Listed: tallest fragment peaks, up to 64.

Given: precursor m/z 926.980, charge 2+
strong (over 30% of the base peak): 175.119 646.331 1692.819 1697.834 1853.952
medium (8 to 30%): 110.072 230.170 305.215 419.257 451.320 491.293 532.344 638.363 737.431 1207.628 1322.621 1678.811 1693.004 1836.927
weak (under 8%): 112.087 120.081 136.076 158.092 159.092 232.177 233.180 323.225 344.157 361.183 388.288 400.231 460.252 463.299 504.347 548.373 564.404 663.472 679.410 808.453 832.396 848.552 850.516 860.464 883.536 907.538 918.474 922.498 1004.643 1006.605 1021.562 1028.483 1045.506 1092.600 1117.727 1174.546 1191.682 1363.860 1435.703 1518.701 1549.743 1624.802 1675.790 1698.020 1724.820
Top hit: (tmtpro)-NLFENVADWVADR, confident, 99%
Modifications: a TMTpro tag on the N-terminus
Elemental formula: C77[13C]7H126N20[15N]2O25
Theoretical neutral mass: 1851.9440 Da
Explained intensity: 33%
Bonds covered: 11 of 12
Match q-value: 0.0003
Source protein: Xin actin-binding repeat-containing protein 1-like (LOC103065898, A0A9F5MTW9)
Order taken from the database: A11-D12
Peak annotations: y(1) (175.119), y(3) (361.183), y(4) (460.252), y(5) (646.331), y(7) (832.396), y(9) (1045.506), y(10) (1174.546), b(1) (419.257), b(2) (532.344), b(3) (679.410), b(4) (808.453), b(5) (922.498), b(6) (1021.562), b(7) (1092.600), b(8) (1207.628), y(1)-NH3 (158.092), y(3)-NH3 (344.157), y(9)-NH3 (1028.483), a(2) (504.347), parent-NH3^2 (918.474), R-NH3 immonium (112.087), F immonium (120.081), W immonium (159.092), whole tag (305.215)

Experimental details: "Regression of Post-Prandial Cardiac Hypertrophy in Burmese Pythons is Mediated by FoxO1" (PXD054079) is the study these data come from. Taxon: Python bivittatus. The sample: material: heart ventricle tissue; mixed: pooled feeding timepoints (TMT multiplex). Digestion was done with trypsin. What were the spectra measured on? Q Exactive HF-X. Fragments with a clear isotope pattern were recalculated as singly charged ions.